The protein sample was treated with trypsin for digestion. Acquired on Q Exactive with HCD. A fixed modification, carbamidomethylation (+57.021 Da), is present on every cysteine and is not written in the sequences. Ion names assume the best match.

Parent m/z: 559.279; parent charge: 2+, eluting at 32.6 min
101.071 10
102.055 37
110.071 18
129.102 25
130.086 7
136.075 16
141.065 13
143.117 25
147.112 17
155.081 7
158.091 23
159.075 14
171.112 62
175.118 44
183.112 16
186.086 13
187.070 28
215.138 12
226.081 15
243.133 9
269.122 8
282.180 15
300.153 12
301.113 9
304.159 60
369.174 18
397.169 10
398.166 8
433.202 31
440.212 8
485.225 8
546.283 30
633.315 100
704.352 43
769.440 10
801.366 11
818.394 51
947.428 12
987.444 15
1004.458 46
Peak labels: 175.118 = y1, 304.159 = y2, 433.202 = y3, 546.283 = y4, 633.315 = y5, 704.352 = y6, 818.394 = y7, 947.428 = y8, 1004.458 = y9, 171.112 = b2, 300.153 = b3, 158.091 = y1-NH3, 801.366 = y7-NH3, 397.169 = b4-NH3, 143.117 = a2, 141.065 = internal AS-H2O, 159.075 = internal AS, 186.086 = internal NA, 187.070 = internal GE, 215.138 = internal LE-CO, 243.133 = internal LE, 301.113 = internal GEN, 102.055 = E immonium
Matches:
1. LGENASLEER [almost certain]
Elemental formula: C45H76N14O19; Theoretical neutral mass: 1116.5411 Da; Explained intensity: 76%; Cleavages seen: 9 of 9; Precursor neutral mass: 1116.543 Da; Order not shown by the fragments: none